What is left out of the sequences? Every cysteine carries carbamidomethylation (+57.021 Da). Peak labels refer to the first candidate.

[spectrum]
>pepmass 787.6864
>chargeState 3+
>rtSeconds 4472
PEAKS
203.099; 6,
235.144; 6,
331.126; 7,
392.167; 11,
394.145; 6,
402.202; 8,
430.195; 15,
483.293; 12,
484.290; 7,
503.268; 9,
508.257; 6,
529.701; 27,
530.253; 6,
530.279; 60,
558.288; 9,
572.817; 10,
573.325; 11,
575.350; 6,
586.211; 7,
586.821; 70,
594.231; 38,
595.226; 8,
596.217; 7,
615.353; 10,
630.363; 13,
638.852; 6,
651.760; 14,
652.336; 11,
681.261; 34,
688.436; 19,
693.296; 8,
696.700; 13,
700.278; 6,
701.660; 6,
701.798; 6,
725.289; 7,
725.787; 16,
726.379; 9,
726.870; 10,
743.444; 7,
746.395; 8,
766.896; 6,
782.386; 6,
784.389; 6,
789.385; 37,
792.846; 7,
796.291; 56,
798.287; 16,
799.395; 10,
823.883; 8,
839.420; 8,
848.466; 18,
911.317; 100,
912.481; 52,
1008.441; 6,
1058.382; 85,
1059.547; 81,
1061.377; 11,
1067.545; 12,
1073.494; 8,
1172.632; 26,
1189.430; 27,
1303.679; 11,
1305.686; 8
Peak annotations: y3 +GCR at 392.17, y5 +SD at 594.23, y6 +S at 681.26, y7 +D at 796.29, y8 +D at 911.32, y9 +F at 1058.38, y9^2 at 529.70, y10 +M at 1189.43, y10^2 at 595.23, y11^2 +L at 651.76, y12^2 +F at 725.29, b3 +TDN at 331.13, b4 +V at 430.20, b5 +K at 558.29, b8 +PSG at 799.40, b9 +I at 912.48, b10 +F at 1059.55, b10^2 at 530.28, b11 +L at 1172.63, b11^2 at 586.82, b12 +M at 1303.68, b12^2 at 652.34, y10-18^2 at 586.21, a4 at 402.20, int MFD at 394.15, int PSGIFL at 615.35
Ranked matches:
1. TDNVKPSGIFLMFDDSSDGCR | 99%
Mods: only the fixed ones
Molecular formula: C99H153N27O36S2
Calculated mass: 2360.0413 Da
Error: -1.7 ppm
Intensity explained: 68%
Backbone bonds with an ion: 13 of 20
Protein match: Uncharacterized protein (EDS130_LOCUS27695, A0A814ZR45)
Residues: 90-110
Residues the ladder does not order: T1-N3, P6-G8, S17-D18, G19-R21

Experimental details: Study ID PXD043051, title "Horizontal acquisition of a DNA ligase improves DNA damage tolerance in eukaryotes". Species sampled: Adineta vaga. Sample conditions: material: whole animal soluble protein extract. Proteolytic enzyme: trypsin. Mass spectrometer used: timsTOF Pro.